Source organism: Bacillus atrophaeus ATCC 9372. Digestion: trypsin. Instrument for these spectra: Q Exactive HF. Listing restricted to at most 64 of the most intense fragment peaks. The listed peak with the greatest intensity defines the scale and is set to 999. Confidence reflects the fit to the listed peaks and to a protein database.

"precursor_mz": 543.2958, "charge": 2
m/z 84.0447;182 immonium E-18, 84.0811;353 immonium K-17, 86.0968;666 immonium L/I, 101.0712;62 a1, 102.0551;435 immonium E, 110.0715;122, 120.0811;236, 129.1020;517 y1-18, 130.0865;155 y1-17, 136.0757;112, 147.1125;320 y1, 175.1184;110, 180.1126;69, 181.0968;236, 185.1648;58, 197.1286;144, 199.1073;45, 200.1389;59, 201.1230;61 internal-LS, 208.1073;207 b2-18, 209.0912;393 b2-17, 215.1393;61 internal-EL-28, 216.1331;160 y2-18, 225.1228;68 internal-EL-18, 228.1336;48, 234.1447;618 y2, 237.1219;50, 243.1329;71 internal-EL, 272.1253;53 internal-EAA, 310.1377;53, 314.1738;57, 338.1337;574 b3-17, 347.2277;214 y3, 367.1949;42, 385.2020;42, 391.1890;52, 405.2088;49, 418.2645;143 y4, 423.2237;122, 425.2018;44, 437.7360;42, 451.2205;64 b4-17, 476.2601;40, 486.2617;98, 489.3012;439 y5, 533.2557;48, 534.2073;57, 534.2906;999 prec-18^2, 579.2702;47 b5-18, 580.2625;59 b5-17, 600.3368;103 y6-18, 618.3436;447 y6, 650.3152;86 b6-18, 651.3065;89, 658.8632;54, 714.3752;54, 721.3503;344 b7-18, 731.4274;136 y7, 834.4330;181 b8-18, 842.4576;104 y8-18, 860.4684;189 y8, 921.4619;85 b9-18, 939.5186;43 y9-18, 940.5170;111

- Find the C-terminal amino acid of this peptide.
  Residue: lysine (K).

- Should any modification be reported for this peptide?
  No modification to report.

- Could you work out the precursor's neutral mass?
  1084.577 Da. Working: subtract the proton mass 1.00728 from the m/z, then multiply by 2.

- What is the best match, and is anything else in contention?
  QPELEAALSK
Probability: 99%
Other candidates: none close